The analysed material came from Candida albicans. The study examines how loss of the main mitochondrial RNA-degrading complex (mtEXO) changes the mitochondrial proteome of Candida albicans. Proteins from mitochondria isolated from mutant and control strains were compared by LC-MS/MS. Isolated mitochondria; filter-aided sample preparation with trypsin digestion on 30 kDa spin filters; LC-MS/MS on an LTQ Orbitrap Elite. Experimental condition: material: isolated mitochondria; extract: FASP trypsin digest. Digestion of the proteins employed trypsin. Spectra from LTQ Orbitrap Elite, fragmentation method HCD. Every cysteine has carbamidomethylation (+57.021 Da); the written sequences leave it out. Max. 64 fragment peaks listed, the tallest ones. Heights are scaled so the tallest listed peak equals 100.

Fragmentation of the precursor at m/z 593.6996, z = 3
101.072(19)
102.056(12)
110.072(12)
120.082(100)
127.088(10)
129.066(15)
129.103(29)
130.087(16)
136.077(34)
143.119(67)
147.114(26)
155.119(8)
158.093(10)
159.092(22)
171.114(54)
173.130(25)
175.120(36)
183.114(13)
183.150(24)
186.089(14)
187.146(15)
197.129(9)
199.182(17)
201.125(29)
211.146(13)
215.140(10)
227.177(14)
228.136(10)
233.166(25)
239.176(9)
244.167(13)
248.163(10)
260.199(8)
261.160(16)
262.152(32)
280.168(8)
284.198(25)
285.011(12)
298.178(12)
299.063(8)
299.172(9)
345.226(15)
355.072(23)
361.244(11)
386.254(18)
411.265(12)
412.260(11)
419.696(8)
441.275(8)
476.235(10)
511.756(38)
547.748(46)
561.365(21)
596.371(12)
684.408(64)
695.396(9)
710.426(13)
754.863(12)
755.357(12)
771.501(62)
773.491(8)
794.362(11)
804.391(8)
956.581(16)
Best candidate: VAILGAAGGIGQPLSLLTK
Conf.: 0.99
Close rivals: none
PTMs: none
Error: +5.8 ppm
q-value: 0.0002
From protein: Malate dehydrogenase, cytoplasmic (MDH1, P83778)
Taxon: Candida albicans
Residues whose order the peaks leave open: V1-A2, L4-G9, G11-Q12, P13-L14, S15-L16
Peak labels:
* 147.114 = y1
* 248.163 = y2
* 361.244 = y3
* 561.365 = y5
* 771.501 = y7
* 386.254 = y7++
* 956.581 = y9
* 171.114 = b2
* 284.198 = b3
* 710.426 = b9
* 129.103 = y1-H2O
* 130.087 = y1-NH3
* 441.275 = y8-H2O++
* 143.119 = a2
* 186.089 = int(AGG)
* 228.136 = int(GGI)
* 280.168 = int(PLS-H2O)
* 298.178 = int(PLS)
* 299.172 = int(IGQ)
* 411.265 = int(PLSL)
* 101.072 = immonium Q